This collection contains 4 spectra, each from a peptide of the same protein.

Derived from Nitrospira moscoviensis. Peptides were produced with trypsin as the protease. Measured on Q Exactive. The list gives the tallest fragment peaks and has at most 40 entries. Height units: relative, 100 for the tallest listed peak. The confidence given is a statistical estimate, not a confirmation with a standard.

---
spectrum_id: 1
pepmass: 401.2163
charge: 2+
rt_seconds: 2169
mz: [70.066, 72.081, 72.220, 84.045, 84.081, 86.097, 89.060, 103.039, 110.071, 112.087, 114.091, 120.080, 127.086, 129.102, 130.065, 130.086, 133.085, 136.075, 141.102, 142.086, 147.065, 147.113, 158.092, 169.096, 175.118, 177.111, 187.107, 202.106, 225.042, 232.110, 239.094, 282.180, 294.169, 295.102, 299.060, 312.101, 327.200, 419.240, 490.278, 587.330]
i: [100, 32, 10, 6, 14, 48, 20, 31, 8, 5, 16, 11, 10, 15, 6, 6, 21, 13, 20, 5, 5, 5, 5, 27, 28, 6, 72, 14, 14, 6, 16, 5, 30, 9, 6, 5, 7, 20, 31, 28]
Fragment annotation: y1 (175.118), y3 (419.240), y4 (490.278), y5 (587.330), y5++ (294.169), y1-NH3 (158.092), a2 (187.107), internal PA-CO (141.102), internal PA (169.096), internal PAI (282.180), P immonium (70.066), V immonium (72.081), L/I immonium (86.097), R-NH3 immonium (112.087)
Sequence: DVPAIMR (prob. 0.95)

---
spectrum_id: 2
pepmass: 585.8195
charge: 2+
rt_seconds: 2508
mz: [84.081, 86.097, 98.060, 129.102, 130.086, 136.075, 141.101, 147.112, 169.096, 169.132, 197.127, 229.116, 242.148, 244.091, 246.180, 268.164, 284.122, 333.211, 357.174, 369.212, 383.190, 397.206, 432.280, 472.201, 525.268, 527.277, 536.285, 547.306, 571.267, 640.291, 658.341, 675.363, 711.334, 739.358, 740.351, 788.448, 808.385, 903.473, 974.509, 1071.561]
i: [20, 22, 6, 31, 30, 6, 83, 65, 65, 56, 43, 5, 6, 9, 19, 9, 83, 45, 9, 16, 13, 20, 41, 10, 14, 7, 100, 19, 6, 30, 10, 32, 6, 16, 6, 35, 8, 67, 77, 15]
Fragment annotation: y1 (147.112), y2 (246.180), y3 (333.211), y4 (432.280), y5 (547.306), y6 (675.363), y7 (788.448), y8 (903.473), y9 (974.509), y10 (1071.561), y10++ (536.285), b2 (197.127), b3 (268.164), b4 (383.190), b7 (739.358), y1-H2O (129.102), y1-NH3 (130.086), y6-NH3 (658.341), y10-H2O++ (527.277), a2 (169.132), internal PA-CO (141.101), internal PA (169.096), internal DL (229.116), internal LQ (242.148), internal QD (244.091), internal PAD (284.122), internal DLQ (357.174), internal PADL (397.206), internal DLQD (472.201), internal PADLQ (525.268), internal PADLQD (640.291), K-NH3 immonium (84.081), L/I immonium (86.097)
Sequence: VPADLQDVSVK (prob. 0.99)

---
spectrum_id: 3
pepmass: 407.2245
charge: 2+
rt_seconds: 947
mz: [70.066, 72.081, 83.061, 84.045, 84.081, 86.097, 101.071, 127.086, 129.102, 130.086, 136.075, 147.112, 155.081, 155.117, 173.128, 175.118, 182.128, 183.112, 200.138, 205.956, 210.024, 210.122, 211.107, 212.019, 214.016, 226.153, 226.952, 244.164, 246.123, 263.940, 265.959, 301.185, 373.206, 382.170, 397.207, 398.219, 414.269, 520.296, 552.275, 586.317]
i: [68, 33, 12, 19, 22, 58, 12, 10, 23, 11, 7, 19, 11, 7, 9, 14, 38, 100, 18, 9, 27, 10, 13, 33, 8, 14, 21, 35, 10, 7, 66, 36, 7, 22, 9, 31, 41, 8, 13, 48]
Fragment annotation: y1 (147.112), y2 (244.164), y3 (301.185), y4 (414.269), y6 (586.317), y1-H2O (129.102), y1-NH3 (130.086), y2-H2O (226.153), b2-H2O (210.122), b2-NH3 (211.107), b4-H2O (382.170), b6-H2O (552.275), a1 (101.071), a2 (200.138), prec-H2O++ (398.219), internal GP-CO (127.086), internal GP (155.081), P immonium (70.066), V immonium (72.081), Q-NH3 immonium (84.045), K-NH3 immonium (84.081), L/I immonium (86.097)
Sequence: QVGDLGPK (prob. 0.99)

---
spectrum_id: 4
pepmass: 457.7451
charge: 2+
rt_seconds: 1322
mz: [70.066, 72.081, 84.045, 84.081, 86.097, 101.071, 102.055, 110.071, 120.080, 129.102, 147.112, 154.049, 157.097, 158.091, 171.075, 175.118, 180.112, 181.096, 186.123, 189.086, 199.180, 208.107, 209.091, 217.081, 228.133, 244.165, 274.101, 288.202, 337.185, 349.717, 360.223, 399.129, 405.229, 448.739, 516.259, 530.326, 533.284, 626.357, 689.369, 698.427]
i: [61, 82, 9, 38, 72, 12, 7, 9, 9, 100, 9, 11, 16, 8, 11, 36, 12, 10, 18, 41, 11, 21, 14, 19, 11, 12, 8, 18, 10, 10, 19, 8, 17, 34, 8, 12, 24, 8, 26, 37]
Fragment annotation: y1 (175.118), y3 (405.229), y4 (533.284), y6 (689.369), y1-NH3 (158.091), y4-NH3 (516.259), b2-H2O (208.107), b2-NH3 (209.091), a1 (101.071), prec-H2O++ (448.739), P immonium (70.066), V immonium (72.081), Q-NH3 immonium (84.045)
Sequence: QPGVQMVR (prob. 0.99)

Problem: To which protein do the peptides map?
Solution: Putative Sulfite reductase, contains SirA-like domain (NITMOv2_0334, A0A0K2G838).

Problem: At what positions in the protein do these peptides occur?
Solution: QPGVQMVR (59-66), DVPAIMR (111-117), VPADLQDVSVK (455-465), QVGDLGPK (683-690).

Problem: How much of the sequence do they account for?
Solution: Out of 832 residues, 34; that is 4%.